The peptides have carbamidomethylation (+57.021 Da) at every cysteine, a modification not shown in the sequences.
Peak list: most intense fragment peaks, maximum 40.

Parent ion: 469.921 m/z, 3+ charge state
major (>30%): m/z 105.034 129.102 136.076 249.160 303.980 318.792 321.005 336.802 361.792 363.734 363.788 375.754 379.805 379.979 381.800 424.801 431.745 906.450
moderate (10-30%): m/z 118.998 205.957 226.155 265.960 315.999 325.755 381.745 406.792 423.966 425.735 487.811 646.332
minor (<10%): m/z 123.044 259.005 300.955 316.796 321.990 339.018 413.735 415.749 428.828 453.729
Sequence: YLPKPYPCTIR [60%]
Marked peaks:
  136.076 immonium Y
  249.160 a2
  453.729 y7 2+
  646.332 y5
  906.450 y7

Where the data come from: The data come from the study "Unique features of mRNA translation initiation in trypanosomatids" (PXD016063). Organisms in this study: Leishmania tarentolae and Trypanosoma cruzi strain CL Brener. The enzyme used for digestion was trypsin. The instrument was Q Exactive.